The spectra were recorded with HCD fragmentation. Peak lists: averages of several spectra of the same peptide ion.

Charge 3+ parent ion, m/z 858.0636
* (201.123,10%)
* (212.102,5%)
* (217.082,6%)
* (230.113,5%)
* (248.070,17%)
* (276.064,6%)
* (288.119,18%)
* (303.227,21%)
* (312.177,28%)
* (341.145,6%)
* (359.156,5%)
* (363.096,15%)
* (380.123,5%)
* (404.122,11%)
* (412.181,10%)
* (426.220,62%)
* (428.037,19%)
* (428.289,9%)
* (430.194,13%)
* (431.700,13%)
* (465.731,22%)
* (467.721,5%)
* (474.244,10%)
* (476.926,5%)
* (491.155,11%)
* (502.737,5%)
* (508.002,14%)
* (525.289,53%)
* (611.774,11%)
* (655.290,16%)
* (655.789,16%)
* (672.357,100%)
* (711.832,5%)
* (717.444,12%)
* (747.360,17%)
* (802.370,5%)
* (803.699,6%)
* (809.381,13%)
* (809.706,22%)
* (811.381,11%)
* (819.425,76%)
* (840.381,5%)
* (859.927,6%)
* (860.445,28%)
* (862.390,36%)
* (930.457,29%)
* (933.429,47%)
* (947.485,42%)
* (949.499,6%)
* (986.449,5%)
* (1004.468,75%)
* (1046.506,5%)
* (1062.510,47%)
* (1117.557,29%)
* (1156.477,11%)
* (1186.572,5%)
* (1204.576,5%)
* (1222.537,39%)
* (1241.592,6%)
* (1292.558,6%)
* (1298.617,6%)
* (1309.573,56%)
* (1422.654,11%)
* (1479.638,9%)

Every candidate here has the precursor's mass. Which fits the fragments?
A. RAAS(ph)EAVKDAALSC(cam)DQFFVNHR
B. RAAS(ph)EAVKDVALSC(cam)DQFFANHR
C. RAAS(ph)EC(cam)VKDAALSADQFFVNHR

Answer: A, RAAS(ph)EAVKDAALSC(cam)DQFFVNHR. Series b and y, matched ions: 15 for A, 3 for B and 9 for C.

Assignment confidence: 99%
Annotation:
* 201.123 = internal LS
* 248.070 = internal SC(cam)
* 276.064 = internal C(cam)D
* 312.177 = y2
* 363.096 = internal SC(cam)D
* 404.122 = internal C(cam)DQ
* 426.220 = y3
* 465.731 = y7-NH3 2+
* 474.244 = y7 2+
* 491.155 = internal SC(cam)DQ
* 525.289 = y4
* 611.774 = y9 2+
* 655.290 = y10 2+
* 655.789 = y10 2+ isotope
* 672.357 = y5
* 711.832 = y11 2+
* 819.425 = y6
* 840.381 = y14 2+
* 930.457 = y7-NH3
* 947.485 = y7
* 1062.510 = y8
* 1222.537 = y9
* 1292.558 = y10-NH3
* 1309.573 = y10
* 1422.654 = y11